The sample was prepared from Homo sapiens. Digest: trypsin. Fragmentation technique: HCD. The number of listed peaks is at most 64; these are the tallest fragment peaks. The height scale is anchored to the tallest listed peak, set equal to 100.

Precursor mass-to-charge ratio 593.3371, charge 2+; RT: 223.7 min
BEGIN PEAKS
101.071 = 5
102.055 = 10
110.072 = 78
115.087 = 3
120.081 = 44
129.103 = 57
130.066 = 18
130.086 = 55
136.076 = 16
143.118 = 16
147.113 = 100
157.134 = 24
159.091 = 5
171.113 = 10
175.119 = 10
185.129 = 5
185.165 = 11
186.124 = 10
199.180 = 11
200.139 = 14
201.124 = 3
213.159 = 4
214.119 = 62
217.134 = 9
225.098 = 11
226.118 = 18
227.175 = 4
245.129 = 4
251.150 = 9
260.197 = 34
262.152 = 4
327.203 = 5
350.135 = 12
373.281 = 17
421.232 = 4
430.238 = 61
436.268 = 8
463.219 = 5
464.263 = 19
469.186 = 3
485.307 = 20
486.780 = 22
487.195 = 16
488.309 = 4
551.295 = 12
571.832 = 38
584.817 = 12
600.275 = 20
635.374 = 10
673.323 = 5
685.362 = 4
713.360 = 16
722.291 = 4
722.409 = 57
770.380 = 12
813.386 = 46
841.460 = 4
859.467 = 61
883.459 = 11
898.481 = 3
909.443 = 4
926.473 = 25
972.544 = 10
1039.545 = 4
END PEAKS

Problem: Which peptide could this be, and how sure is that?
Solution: (+43.01)-GLLHSFDLLK
Conf.: near certain, 99%

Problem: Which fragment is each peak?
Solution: {"147.113": "y1", "260.197": "y2", "373.281": "y3", "488.309": "y4", "635.374": "y5", "722.409": "y6", "859.467": "y7", "430.238": "y7++", "972.544": "y8", "486.780": "y8++", "214.119": "b2", "327.203": "b3", "464.263": "b4", "551.295": "b5", "813.386": "b7", "926.473": "b8", "129.103": "y1-H2O", "130.086": "y1-NH3", "841.460": "y7-H2O", "421.232": "y7-H2O++", "186.124": "a2", "436.268": "a4", "898.481": "a8", "584.817": "p-NH3++", "199.180": "LL-CO internal", "225.098": "HS internal", "227.175": "LL internal", "251.150": "LH internal", "350.135": "SFD internal", "463.219": "SFDL internal", "487.195": "HSFD internal", "110.072": "imm(H)", "120.081": "imm(F)"}

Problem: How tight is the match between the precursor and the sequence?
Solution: The deviation from the calculated m/z of 593.3350 is +3.6 ppm.

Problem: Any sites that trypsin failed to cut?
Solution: No.

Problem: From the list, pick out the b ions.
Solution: b2, b3, b4, b5, b7 and b8.